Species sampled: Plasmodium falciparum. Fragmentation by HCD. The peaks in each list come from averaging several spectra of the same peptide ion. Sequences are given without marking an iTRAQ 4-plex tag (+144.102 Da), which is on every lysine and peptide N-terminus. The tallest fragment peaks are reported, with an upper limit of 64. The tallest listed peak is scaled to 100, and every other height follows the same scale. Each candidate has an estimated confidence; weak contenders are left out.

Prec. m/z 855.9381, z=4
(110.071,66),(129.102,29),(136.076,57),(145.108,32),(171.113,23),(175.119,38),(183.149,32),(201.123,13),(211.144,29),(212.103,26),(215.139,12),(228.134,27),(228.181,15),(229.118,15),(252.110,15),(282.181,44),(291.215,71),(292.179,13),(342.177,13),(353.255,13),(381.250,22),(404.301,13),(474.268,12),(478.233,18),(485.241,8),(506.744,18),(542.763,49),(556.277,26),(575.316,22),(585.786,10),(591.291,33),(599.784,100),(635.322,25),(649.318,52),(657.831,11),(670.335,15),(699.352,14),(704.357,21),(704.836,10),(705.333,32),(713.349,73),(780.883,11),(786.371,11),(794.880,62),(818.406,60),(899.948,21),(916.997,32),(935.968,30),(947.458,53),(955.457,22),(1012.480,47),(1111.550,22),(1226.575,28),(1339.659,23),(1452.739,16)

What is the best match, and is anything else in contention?
FSPDNLEHNVQYPLAVILDVGHNETAIDR
Confidence: 0.99

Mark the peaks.
- Imm-H, 110.071
- Imm-Y, 136.076
- whole tag, 145.108
- internal AV, 171.113
- y(1), 175.119
- internal PL-CO, 183.149
- internal LD-CO, 201.123
- internal PL, 211.144
- internal NL, 228.134
- internal LD, 229.118
- internal HN, 252.110
- internal PLA, 282.181
- b(1), 292.179
- internal NVQ, 342.177
- internal PLAV, 381.250
- y(4), 474.268
- y(8) 2+, 478.233
- y(9) 2+, 506.744
- b(8) 2+, 542.763
- y(10) 2+, 556.277
- y(5), 575.316
- b(4), 591.291
- b(9) 2+, 599.784
- b(10) 2+, 649.318
- y(12) 2+, 670.335
- y(6), 704.357
- b(11)-NH3 2+, 704.836
- b(5), 705.333
- b(11) 2+, 713.349
- b(12)-NH3 2+, 786.371
- b(12) 2+, 794.880
- b(14) 2+, 899.948
- y(17) 2+, 916.997
- b(7), 947.458
- y(8), 955.457
- y(9), 1012.480
- y(10), 1111.550
- y(11), 1226.575
- y(12), 1339.659
- y(13), 1452.739

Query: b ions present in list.
b1, b4, b5, b7, b8, b9, b10, b11, b12 and b14.

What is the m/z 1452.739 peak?
The peak at m/z 1452.739 is y(13): the last 13 residues (ILDVGHNETAIDR), charge 1+.

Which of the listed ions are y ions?
y1, y4, y5, y6, y8, y9, y10, y11, y12, y13 and y17.